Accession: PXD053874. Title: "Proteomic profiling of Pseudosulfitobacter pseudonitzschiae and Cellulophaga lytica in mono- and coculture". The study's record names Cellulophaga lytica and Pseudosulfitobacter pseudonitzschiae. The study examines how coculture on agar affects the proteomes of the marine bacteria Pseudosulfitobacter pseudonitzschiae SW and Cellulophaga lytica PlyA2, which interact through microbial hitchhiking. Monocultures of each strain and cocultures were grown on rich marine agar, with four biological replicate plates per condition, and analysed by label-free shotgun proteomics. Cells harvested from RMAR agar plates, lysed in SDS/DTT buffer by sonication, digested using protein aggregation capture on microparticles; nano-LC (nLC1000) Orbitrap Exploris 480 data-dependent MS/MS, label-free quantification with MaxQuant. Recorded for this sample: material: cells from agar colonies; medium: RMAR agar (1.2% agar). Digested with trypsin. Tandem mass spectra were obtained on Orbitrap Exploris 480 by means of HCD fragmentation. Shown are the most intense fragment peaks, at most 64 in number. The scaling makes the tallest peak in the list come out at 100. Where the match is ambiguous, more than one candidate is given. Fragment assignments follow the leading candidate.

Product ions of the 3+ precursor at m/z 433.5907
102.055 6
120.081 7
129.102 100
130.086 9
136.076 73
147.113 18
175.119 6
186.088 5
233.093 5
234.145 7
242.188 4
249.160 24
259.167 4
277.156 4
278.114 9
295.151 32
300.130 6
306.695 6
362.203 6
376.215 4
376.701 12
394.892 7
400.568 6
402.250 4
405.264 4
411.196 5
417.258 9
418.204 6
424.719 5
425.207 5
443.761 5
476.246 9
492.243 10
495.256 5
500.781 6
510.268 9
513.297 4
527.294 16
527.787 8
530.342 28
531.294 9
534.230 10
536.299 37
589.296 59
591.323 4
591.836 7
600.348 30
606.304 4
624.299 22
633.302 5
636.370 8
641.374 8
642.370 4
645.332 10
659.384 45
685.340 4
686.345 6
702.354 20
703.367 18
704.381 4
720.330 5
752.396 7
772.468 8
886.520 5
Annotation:
ion	m/z
E immonium	102.055
y1-18	129.102
y1-17	130.086
y1	147.113
internal ANN	300.130
b7-17^2	376.701
y10^3	400.568
y3	417.258
y7^2	443.761
y8^2	500.781
b5-17	510.268
b5	527.294
y9-17^2	527.787
y4	530.342
y9^2	536.299
y10-17^2	591.836
y10^2	600.348
y5-18	641.374
y5	659.384
b7-17	752.396
y6	772.468
y7	886.520
Best match: VKANNIELNRK (prob. 0.99)
Mods: none
Monoisotopic mass: 1297.7466 Da
Intensity explained: 46%
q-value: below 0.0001
Protein: Large ribosomal subunit protein bL20 (rplT, F0RHF5)
Species: Cellulophaga lytica
Neutral mass: 1297.750 Da
Probable co-eluting peptide: YNINGASK, charge 2, m/z 433.72; its peaks: y2 234.145, b2 278.114, y4 362.203, y5 476.246, b6 633.302, b7 720.330